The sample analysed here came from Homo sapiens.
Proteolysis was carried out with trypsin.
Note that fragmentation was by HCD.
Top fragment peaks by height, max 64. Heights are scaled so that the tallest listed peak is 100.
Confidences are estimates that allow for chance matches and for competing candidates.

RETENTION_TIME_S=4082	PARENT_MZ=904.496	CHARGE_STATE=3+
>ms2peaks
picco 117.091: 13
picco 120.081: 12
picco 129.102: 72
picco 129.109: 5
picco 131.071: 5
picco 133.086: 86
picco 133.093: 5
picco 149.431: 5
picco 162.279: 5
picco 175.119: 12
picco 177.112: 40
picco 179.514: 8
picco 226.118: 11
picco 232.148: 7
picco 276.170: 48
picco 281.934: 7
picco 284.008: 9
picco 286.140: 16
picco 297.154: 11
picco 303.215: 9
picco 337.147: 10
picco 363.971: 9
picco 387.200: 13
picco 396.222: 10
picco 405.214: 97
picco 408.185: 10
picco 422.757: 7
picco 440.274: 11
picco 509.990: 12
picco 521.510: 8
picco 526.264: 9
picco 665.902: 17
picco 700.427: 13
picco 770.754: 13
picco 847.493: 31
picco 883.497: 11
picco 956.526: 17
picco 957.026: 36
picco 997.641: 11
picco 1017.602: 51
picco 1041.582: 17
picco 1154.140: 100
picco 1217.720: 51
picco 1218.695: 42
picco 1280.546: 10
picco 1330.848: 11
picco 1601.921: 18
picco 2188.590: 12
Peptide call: FKEPQAVFYAAEISIGLFFLHKR
Confidence: near certain, 99%
Close rivals: none
Modifications: none
Molecular formula: C132H195N31O31
Monoisotopic mass: 2710.4635 Da
Matched intensity: 56%
Taxon: Homo sapiens
Precursor neutral mass: 2710.466 Da
What each peak is: 175.119 [y1], 303.215 [y2], 440.274 [y3], 700.427 [y5], 847.493 [y6], 1017.602 [y8], 1217.720 [y10], 665.902 [y11++], 1601.921 [y14], 956.526 [y16++], 1041.582 [y18++], 1154.140 [y20++], 276.170 [b2], 405.214 [b3], 387.200 [b3-H2O], 226.118 [int. PQ], 297.154 [int. PQA], 396.222 [int. PQAV], 120.081 [imm F], 957.026 [y16++ iso1]